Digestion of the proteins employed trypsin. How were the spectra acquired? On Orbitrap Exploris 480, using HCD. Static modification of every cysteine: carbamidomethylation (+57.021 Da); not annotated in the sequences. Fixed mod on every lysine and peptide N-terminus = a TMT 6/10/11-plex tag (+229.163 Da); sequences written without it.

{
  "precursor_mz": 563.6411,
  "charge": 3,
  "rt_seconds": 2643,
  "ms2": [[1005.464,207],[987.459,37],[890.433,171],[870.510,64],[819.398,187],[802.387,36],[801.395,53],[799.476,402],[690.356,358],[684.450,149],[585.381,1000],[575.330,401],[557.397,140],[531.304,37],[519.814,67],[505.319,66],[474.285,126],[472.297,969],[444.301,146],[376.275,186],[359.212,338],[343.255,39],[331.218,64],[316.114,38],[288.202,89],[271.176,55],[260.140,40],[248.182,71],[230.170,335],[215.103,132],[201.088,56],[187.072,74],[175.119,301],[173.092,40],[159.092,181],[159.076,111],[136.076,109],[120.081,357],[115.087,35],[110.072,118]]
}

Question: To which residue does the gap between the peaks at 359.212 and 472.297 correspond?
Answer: The distance between the peaks is 113.085, which fits the residue mass of leucine or isoleucine (L/I), 113.084.

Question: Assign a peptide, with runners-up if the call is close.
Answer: ELIVDAEDTWIR [99%]

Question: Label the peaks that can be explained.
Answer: 585.381 b_3, 472.297 b_2, 799.476 b_5, 575.330 y_4, 690.356 y_5, 359.212 b_1, 230.170 tag ion, 175.119 y_1, 1005.464 y_8, 819.398 y_6, 159.092 W immonium, 890.433 y_7, 684.450 b_4, 444.301 a_2, 215.103 internal VD, 474.285 y_3, 159.076 internal DA-CO, 288.202 y_2, 187.072 internal DA, 331.218 a_1, 870.510 b_6, 201.088 internal AE, 271.176 y_2-NH3, 801.395 y_6-H2O, 173.092 internal AE-CO, 316.114 internal DAE, 987.459 y_8-H2O